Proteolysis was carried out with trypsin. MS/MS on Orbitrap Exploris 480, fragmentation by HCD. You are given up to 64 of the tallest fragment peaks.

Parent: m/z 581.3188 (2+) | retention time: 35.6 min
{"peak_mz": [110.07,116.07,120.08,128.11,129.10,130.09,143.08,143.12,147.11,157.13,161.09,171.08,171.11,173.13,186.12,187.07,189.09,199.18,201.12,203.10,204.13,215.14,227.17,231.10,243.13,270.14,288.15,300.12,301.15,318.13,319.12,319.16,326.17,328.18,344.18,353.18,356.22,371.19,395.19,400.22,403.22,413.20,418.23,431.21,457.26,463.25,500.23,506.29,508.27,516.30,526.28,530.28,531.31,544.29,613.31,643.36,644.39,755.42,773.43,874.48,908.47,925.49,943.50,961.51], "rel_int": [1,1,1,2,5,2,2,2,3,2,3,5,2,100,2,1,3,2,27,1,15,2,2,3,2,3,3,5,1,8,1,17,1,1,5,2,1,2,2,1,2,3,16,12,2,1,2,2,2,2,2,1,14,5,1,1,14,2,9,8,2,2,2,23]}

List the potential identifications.
#1 SLSTEIIVN(deam)GK	99%

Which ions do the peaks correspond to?
173.13 = a2; 201.12 = b2; 961.51 = y9; 319.16 = y3; 418.23 = y4; 204.13 = y2; 644.39 = y6; 531.31 = y5; 431.21 = int LSTE; 773.43 = y7; 318.13 = int STE; 874.48 = y8; 300.12 = int STE-H2O; 129.10 = y1-H2O; 171.08 = int ST-H2O; 344.18 = int TEI; 288.15 = b3; 189.09 = int ST; 270.14 = b3-H2O; 147.11 = y1; 161.09 = int ST-CO; 231.10 = int TE; 243.13 = int EI; 227.17 = int II; 457.26 = int TEII; 199.18 = int II-CO; 943.50 = y9-H2O; 755.42 = y7-H2O; 500.23 = b5-H2O; 186.12 = y2-H2O; 215.14 = int EI-CO; 371.19 = b4-H2O; 130.09 = y1-NH3; 613.31 = b6-H2O; 328.18 = int IVN(deam); 356.22 = int EII; 400.22 = y4-H2O; 301.15 = y3-H2O; 203.10 = int TE-CO; 326.17 = int TEI-H2O

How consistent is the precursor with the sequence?
Theory gives m/z 581.3217; the error is then -5.0 ppm.

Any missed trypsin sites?
It has none.

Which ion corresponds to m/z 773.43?
The peak at m/z 773.43 is y7: the last 7 residues (EIIVNGK), charge 1+.